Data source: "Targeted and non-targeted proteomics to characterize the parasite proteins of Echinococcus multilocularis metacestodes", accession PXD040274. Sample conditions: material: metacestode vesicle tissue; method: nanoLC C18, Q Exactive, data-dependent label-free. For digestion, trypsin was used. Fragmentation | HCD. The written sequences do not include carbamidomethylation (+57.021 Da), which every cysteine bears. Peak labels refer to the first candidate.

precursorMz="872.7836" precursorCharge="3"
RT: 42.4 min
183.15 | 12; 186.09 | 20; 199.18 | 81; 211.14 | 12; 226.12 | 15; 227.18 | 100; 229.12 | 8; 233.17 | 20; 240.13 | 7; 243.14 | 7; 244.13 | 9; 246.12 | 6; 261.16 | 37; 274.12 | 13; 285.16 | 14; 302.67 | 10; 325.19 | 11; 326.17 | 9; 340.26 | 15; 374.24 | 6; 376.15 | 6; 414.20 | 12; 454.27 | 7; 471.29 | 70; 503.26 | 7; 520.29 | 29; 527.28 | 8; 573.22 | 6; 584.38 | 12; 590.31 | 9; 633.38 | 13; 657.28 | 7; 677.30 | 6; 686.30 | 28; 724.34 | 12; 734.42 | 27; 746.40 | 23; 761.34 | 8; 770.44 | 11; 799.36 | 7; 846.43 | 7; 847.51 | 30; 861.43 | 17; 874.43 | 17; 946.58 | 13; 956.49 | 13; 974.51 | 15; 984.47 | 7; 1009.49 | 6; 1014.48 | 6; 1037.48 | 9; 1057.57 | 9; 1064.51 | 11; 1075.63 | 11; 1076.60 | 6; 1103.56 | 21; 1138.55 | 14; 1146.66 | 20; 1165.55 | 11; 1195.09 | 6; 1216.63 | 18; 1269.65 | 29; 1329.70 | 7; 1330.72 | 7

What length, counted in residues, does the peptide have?
23 residues.

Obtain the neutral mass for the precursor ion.
With 1.00728 as the proton mass, (m/z − 1.00728) × 3 = 2615.329 Da.

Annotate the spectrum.
a2	199.18
b2	227.18
int NAV	285.16
int PYD	376.15
y4-NH3	503.26
y4	520.29
y5	633.38
b12-H2O++	677.30
b12++	686.30
b6	724.34
y6	734.42
y7	847.51
y8	946.58
b8	984.47
y9	1075.63
y10	1146.66

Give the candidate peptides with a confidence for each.
1. LLHACEPYDSNAVAEVITLPTFR | 90%

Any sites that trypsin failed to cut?
No.

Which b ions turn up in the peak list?
b2, b6, b8 and b12.

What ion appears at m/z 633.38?
mz=633.38; ion=y5; description=the last 5 residues (LPTFR), charge 1+